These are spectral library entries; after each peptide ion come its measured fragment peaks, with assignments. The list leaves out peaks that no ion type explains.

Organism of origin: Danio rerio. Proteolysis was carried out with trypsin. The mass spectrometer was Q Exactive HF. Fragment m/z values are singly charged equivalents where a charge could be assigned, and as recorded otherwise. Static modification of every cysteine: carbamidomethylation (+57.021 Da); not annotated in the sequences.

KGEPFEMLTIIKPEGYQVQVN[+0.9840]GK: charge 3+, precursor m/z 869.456
mz[186.124]=3.6 <b2>
mz[204.135]=20.8 <y2>
mz[227.104]=3.4 <int. EP>
mz[228.134]=2.0 <int. QV>
mz[242.186]=4.9 <int. IK>
mz[297.156]=2.9 <b3-H2O>
mz[301.151]=1.8 <y3-H2O>
mz[315.167]=8.5 <b3>
mz[319.161]=21.8 <y3>
mz[374.171]=2.8 <int. EPF>
mz[418.230]=7.0 <y4>
mz[529.264]=3.9 <y5-NH3>
mz[546.290]=6.6 <y5>
mz[575.244]=3.4 <int. PEGYQ>
mz[601.291]=2.1 <y11-H2O^2>
mz[618.292]=2.6 <int. PFEML>
mz[645.359]=2.9 <y6>
mz[688.332]=4.7 <b6>
mz[773.408]=3.7 <y7>
mz[819.370]=6.8 <b7>
mz[863.785]=3.1 <p-NH3^3>
mz[932.456]=12.6 <b8>
mz[993.499]=9.8 <y9>
mz[1015.492]=13.6 <b9-H2O>
mz[1016.476]=19.1 <b9-NH3>
mz[1033.501]=25.0 <b9>
mz[1095.069]=3.3 <b19^2>
mz[1122.555]=3.2 <y10>
mz[1128.571]=16.3 <b10-H2O>
mz[1146.588]=53.3 <b10>
mz[1201.588]=5.9 <y11-H2O>
mz[1219.596]=100.0 <y11>
mz[1239.631]=1.8 <y22^2>
mz[1241.657]=3.2 <b11-H2O>
mz[1242.642]=2.5 <b11-NH3>
mz[1259.672]=49.1 <b11>
mz[1347.693]=10.9 <y12>
mz[1387.761]=8.7 <b12>
mz[1460.775]=6.8 <y13>
mz[1484.820]=2.2 <b13>
mz[1961.992]=5.1 <b17>
Confidence: firm

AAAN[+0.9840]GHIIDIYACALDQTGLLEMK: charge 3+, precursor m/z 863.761
mz[201.123]=21.1 <int. ID-CO>
mz[212.104]=6.3 <int. QT-H2O>
mz[216.099]=8.6 <int. DQ-CO>
mz[229.119]=15.3 <int. ID>
mz[230.114]=25.6 <int. QT>
mz[232.076]=16.6 <int. AC>
mz[244.093]=10.3 <int. DQ>
mz[278.154]=34.3 <y2>
mz[389.188]=15.3 <y3-H2O>
mz[407.196]=14.9 <y3>
mz[460.187]=8.5 <int. CALD>
mz[520.280]=25.9 <y4>
mz[570.790]=6.3 <b11^2>
mz[636.309]=14.1 <b7>
mz[690.388]=41.6 <y6>
mz[749.389]=11.2 <b8>
mz[791.431]=25.0 <y7>
mz[854.916]=12.1 <y15-NH3^2>
mz[902.468]=24.9 <y8-NH3>
mz[919.503]=14.1 <y8>
mz[977.512]=61.6 <b10>
mz[1016.525]=6.7 <y9-H2O>
mz[1034.517]=100.0 <y9>
mz[1140.567]=28.8 <b11>
mz[1147.598]=58.6 <y10>
mz[1211.600]=54.1 <b12>
mz[1218.627]=39.9 <y11>
mz[1378.649]=8.2 <y12>
Confidence: good